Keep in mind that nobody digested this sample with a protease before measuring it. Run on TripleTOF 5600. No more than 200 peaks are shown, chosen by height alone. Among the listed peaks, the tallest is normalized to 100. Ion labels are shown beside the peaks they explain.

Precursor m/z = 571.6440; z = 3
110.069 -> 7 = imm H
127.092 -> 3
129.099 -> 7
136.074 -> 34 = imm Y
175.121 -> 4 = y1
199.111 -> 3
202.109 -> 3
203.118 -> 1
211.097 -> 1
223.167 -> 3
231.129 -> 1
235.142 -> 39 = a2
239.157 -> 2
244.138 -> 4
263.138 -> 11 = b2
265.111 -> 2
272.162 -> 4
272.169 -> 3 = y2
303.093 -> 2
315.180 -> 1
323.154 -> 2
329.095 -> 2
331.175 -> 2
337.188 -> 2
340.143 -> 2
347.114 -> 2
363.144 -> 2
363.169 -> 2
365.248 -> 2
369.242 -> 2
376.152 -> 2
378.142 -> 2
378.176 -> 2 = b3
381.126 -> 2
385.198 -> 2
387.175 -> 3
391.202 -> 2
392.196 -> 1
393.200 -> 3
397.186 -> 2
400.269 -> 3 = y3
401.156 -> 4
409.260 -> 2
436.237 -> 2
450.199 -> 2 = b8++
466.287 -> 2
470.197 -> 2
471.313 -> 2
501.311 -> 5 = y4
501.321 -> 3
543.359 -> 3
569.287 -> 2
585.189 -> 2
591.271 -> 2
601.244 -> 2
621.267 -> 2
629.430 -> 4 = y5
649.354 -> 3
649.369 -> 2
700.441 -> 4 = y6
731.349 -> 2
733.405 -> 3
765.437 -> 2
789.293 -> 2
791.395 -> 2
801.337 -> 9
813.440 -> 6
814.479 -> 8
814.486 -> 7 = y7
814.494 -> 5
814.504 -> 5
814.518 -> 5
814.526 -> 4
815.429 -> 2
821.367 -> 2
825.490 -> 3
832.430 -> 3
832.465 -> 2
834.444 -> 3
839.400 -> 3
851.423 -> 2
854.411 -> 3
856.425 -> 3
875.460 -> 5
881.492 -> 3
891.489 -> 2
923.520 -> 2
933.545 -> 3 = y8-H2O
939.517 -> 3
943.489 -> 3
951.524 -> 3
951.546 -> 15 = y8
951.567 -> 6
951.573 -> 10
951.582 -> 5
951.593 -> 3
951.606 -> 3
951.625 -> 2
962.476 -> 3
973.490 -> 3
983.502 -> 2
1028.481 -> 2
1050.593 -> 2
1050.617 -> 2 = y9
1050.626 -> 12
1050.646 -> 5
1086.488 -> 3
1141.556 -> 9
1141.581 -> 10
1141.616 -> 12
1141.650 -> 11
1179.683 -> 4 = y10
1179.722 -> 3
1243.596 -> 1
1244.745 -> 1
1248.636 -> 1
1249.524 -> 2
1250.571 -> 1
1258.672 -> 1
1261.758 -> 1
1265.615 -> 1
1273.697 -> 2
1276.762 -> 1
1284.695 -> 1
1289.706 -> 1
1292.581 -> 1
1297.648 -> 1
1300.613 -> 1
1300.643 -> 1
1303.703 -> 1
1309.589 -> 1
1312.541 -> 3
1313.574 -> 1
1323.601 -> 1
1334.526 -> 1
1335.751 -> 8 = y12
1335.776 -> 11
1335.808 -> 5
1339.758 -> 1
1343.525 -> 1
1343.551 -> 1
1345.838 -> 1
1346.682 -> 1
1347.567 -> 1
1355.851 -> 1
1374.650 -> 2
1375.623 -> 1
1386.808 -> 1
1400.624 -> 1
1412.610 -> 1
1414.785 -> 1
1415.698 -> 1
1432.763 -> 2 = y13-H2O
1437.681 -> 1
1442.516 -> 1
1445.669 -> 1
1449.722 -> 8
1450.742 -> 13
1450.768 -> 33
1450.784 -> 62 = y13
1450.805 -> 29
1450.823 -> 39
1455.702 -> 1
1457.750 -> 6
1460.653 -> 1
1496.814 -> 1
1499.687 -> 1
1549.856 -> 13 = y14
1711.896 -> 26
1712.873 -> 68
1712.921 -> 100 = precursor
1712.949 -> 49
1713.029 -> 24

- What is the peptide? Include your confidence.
  1. YVDGVEVHNAKTKPR (prob. 99%)

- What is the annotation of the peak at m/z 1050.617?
  The annotation at m/z 1050.617 is y9, which stands for the last 9 residues (VHNAKTKPR), charge 1+.

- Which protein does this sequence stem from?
  Immunoglobulin gamma-1 heavy chain (P0DOX5), residues 280 to 294 (shared; other genes: 4).

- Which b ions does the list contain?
  b2, b3 and b8.

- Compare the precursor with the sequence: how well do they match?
  +5.6 ppm, based on a calculated m/z of 571.6408.